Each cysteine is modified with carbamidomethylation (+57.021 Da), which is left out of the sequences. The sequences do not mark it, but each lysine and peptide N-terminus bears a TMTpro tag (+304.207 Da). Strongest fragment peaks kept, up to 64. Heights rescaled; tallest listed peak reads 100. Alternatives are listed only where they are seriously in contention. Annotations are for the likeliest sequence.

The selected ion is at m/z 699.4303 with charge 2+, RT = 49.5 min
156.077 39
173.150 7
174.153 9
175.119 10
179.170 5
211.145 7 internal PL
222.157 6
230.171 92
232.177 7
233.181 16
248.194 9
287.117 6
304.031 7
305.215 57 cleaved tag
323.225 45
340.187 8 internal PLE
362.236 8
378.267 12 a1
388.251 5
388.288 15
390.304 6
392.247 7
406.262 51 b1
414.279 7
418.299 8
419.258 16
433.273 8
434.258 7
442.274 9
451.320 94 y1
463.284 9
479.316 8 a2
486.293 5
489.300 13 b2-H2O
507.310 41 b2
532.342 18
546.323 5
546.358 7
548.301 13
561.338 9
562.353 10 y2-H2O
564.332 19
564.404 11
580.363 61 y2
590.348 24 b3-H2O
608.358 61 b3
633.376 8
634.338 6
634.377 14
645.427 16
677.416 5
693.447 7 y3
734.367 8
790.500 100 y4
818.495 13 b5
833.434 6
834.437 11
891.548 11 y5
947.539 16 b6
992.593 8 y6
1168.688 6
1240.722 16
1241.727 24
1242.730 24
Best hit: TTTPLEK
Probability: 99%
Alternative assignments: none
Theoretical neutral mass: 1396.8423 Da
Matched intensity: 50%
Bond coverage: 6 of 6
Protein: Histidine ammonia-lyase (Hal, P21213)
Residues: 572-578
Species: Rattus norvegicus
Neutral mass: 1396.846 Da
Order taken from the database: none

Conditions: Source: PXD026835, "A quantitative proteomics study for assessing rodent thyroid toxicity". Biological source: Rattus norvegicus. The proteins had been digested by trypsin. Peptides were fragmented with HCD and the spectra were recorded on Q Exactive HF.